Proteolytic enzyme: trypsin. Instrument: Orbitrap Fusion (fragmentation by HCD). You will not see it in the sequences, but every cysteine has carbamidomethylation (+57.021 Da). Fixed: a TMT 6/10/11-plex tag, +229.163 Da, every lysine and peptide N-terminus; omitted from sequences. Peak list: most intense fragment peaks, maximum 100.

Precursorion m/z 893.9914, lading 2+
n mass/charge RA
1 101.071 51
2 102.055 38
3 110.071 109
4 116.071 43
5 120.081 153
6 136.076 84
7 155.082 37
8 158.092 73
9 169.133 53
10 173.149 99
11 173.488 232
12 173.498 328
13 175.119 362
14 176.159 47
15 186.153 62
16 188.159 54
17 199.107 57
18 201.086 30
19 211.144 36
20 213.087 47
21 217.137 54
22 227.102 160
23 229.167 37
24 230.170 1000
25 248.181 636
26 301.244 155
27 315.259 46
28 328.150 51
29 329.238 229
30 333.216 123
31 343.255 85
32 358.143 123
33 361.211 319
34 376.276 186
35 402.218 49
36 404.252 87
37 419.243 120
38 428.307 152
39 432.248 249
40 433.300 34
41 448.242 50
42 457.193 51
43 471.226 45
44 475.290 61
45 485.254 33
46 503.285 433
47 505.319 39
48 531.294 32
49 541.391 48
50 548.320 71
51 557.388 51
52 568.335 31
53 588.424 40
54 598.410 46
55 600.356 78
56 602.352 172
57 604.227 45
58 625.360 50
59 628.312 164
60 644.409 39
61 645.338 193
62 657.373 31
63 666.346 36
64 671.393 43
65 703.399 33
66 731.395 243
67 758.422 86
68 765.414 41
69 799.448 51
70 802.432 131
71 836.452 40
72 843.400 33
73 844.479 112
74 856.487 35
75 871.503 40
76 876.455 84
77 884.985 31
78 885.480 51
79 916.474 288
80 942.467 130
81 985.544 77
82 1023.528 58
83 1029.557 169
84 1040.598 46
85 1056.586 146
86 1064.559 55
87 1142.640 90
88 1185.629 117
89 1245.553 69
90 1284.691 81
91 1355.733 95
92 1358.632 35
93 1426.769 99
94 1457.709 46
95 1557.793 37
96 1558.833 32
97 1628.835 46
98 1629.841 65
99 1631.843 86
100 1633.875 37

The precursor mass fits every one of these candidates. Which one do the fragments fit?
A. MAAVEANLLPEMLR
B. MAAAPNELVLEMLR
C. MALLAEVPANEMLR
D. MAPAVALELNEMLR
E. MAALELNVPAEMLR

Answer A: MAAVEANLLPEMLR. Matched b and y ion counts: 20 for A, 8 for B, 6 for C, 6 for D and 8 for E.

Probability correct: 0.99
Ions assigned: 102.06 = Imm-E; 158.09 = y1-NH3; 175.12 = y1; 230.17 = cleaved tag; 333.22 = a1; 358.14 = int. PEM; 361.21 = b1; 402.22 = y3-NH3; 404.25 = a2; 419.24 = y3; 432.25 = b2; 471.23 = int. LPEM; 475.29 = a3; 503.29 = b3; 602.35 = b4; 628.31 = y5-NH3; 645.34 = y5; 703.40 = a5; 731.40 = b5; 758.42 = y6; 802.43 = b6; 871.50 = y7; 884.99 = precursor-H2O^2; 885.48 = precursor-NH3^2; 916.47 = b7; 985.54 = y8; 1029.56 = b8; 1056.59 = y9; 1142.64 = b9; 1185.63 = y10; 1284.69 = y11; 1355.73 = y12; 1426.77 = y13